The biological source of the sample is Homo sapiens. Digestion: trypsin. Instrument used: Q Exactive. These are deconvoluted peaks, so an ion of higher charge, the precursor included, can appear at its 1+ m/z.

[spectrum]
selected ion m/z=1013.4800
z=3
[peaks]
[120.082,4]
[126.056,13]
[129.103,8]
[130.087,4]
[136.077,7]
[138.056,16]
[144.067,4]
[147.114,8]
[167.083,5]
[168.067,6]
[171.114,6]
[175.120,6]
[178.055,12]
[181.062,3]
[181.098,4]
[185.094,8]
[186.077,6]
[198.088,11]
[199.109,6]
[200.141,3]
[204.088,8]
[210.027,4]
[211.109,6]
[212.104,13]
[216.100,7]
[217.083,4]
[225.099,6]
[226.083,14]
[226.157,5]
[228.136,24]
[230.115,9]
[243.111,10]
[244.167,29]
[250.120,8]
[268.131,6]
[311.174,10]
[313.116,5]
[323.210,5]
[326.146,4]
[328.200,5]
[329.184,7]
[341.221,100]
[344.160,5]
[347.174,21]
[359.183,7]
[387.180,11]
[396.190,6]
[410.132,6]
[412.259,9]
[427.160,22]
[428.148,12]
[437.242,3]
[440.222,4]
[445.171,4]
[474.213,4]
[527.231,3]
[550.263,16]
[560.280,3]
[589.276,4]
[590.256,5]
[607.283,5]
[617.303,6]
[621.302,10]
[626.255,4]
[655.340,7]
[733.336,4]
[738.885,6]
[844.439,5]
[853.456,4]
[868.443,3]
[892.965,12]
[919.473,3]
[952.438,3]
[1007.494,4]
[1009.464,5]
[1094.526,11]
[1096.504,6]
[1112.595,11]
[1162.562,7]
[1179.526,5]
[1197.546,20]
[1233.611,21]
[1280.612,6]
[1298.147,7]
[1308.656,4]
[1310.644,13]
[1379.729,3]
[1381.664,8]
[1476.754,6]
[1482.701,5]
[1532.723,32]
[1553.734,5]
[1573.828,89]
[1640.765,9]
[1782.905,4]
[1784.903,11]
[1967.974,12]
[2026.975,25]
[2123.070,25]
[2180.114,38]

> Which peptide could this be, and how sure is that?
QNSDPTSEGPGPSPNPPAWVRPDNEAPPK
Probability: 99%

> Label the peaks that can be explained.
ion	m/z
y1-H2O	129.10
y1-NH3	130.09
y1	147.11
int(PS-H2O)	167.08
y3++	171.11
int(PT-H2O)	181.10
int(PS)	185.09
int(PT)	199.11
int(PN)	212.10
int(SE)	217.08
b2-H2O	225.10
b2-NH3	226.08
y2-H2O	226.16
b2	243.11
y2	244.17
b3-NH3	313.12
y3-H2O	323.21
y3	341.22
int(PSPN)	396.19
y4	412.26
b4-H2O	427.16
b4-NH3	428.15
b4	445.17
int(PGPSPN)	550.26
b6-NH3	626.26
y6	655.34
y13++	738.89
y15++	844.44
y16++	892.97
precursor-H2O+++	1007.49
y12	1379.73
y13	1476.75
y14	1573.83
y16	1784.90
y20	2123.07
y21	2180.11

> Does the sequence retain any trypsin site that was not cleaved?
Zero.

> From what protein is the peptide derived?
Misshapen-like kinase 1 (MINK1, Q8N4C8), residues 639 to 667.